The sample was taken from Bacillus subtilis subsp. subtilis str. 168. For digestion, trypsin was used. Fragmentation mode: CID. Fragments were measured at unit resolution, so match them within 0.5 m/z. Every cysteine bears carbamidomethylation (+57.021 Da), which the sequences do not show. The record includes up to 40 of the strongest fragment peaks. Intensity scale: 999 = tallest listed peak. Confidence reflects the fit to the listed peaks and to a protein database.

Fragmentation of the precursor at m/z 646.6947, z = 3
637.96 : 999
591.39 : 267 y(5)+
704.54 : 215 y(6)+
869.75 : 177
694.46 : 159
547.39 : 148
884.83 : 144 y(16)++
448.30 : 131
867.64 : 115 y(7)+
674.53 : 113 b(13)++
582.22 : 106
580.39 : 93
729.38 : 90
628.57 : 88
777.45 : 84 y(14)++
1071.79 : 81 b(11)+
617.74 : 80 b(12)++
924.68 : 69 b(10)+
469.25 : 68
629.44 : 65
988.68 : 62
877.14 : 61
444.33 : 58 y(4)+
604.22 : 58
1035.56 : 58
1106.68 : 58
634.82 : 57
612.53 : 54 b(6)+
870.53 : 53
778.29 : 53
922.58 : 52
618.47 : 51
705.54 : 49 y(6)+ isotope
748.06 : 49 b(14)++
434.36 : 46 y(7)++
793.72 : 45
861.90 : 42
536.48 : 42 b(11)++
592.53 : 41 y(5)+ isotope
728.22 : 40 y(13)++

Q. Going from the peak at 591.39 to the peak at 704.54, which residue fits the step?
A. Observed difference: 113.15. Matching residue: leucine or isoleucine (L/I). Residue mass: 113.08.

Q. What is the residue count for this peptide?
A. The peptide has 18 residues.

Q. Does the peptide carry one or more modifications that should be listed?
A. The answer is no.

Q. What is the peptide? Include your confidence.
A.
* GLDVVKPSGAFYIFPSIK, very strong

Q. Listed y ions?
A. y4, y5, y6, y7, y13, y14 and y16.

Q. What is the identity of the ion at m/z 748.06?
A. Identity of m/z 748.06: b(14)++ - the first 14 residues (GLDVVKPSGAFYIF), charge 2+.